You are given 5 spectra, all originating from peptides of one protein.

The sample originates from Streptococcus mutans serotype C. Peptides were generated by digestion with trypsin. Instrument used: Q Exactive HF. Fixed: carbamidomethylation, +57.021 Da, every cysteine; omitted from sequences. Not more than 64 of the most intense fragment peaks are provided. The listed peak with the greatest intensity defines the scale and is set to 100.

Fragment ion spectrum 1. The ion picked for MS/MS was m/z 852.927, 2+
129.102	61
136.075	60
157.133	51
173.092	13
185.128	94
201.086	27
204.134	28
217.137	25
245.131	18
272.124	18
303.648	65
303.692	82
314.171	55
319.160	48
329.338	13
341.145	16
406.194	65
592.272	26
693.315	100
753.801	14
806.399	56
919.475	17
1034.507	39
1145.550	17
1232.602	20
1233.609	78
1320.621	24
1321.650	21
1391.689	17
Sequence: LAEASAQDLITWSDGK
Confidence in the match: high, 99%
Next best: none close
Ion assignments:
693.315  y6
185.128  b2
1233.609  y11
406.194  y4
129.102  y1-H2O
806.399  y7
314.171  b3
157.133  a2
319.160  y3
1034.507  y9
204.134  y2
201.086  int AE
592.272  y5
1320.621  y12
272.124  int AEA
919.475  y8
1391.689  y13
1145.550  y10-NH3
173.092  int AE-CO

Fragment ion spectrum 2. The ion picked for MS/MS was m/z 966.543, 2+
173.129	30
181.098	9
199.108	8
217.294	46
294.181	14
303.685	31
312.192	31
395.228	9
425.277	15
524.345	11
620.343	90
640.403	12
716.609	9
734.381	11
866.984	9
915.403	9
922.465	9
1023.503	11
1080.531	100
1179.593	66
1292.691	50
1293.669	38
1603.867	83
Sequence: TVKPTILVGTSTNPGAFTK
Confidence in the match: high, 99%
Next best: none close
Ion assignments:
1080.531  y11
620.343  y6
1603.867  y16
1179.593  y12
1292.691  y13
312.192  b3-NH3
173.129  a2
425.277  int PTIL
640.403  b6
524.345  int PTILV
1023.503  y10
734.381  y7
395.228  y3
922.465  y9
181.098  int PT-H2O
199.108  int PT

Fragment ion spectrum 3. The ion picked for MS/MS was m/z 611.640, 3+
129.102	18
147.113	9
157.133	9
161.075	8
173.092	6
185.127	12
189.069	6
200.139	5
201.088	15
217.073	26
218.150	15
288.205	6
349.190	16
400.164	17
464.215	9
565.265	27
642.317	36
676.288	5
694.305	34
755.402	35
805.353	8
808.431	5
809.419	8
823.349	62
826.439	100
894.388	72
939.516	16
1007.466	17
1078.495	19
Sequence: KAQEQGLALAEETDMAK
Confidence in the match: high, 99%
Next best: none close
Ion assignments:
826.439  b8
894.388  y8
823.349  y7
642.317  b6
755.402  b7
694.305  y6
565.265  y5
1078.495  y10
129.102  y1-H2O
1007.466  y9
349.190  y3
939.516  b9
201.088  int AE
218.150  y2
185.127  int LA
464.215  y4
147.113  y1
157.133  int LA-CO
809.419  b8-NH3
173.092  int AE-CO
676.288  y6-H2O
200.139  b2
808.431  b8-H2O

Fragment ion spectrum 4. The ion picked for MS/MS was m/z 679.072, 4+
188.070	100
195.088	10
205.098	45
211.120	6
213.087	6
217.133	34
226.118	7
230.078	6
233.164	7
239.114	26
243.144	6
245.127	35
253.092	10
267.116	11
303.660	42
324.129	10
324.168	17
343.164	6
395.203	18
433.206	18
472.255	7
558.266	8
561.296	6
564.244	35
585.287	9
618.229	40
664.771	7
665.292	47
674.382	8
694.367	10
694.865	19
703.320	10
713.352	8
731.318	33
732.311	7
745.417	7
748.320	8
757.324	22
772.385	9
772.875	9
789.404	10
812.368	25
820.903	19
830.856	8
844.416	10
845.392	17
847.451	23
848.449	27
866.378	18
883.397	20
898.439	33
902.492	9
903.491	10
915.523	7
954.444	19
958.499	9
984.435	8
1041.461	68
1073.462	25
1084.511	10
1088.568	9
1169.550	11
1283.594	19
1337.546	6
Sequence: MYAHDILNDPFLNKGTAFTMEER
Confidence in the match: high, 99%
Next best: none close
Ion assignments:
1041.461  y9
665.292  y5
618.229  b5
564.244  y4
731.318  b6
812.368  y6
1073.462  b9
883.397  y7
1283.594  y11
820.903  y14 2+
433.206  y3
866.378  y7-NH3
267.116  a2
1169.550  y10
703.320  a6
324.129  int AHD
844.416  b7
772.385  y13 2+
772.875  b13 2+
585.287  y10 2+
984.435  y8
558.266  b14 3+
472.255  int PFLN

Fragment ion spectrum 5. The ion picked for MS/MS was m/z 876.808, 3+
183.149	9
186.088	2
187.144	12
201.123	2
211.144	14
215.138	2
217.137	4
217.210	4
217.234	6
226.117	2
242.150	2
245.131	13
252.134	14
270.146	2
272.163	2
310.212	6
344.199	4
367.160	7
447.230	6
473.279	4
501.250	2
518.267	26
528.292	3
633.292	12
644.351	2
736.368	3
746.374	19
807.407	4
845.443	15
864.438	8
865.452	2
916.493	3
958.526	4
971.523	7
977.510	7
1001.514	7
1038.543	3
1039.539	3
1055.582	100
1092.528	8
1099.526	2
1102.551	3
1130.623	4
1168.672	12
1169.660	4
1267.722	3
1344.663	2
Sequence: LMVYTGAAGIDPATVLPLVIDAGTNR
Confidence in the match: high, 99%
Next best: none close
Ion assignments:
1055.582  y10
518.267  y5
746.374  y7
845.443  y8
252.134  int PAT-H2O
211.144  int LP
245.131  b2
633.292  y6
1168.672  y11
183.149  int LP-CO
864.438  b9
1092.528  b11
977.510  b10
310.212  int VLP
447.230  y4
344.199  b3
958.526  y9
807.407  b8
217.137  a2
1267.722  y12
1039.539  y10-NH3 iso1
1038.543  y10-NH3
528.292  y10 2+
736.368  b7
201.123  int TV
270.146  int PAT
242.150  int AGI

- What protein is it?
  Malolactic enzyme (IGS65_008360, A0AAX1K1Q5).

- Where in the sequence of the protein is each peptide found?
  MYAHDILNDPFLNKGTAFTMEER (1-23), LMVYTGAAGIDPATVLPLVIDAGTNR (164-189), TVKPTILVGTSTNPGAFTK (365-383), LAEASAQDLITWSDGK (407-422), KAQEQGLALAEETDMAK (513-529).

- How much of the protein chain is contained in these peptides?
  19% of the sequence (101 out of 540 residues).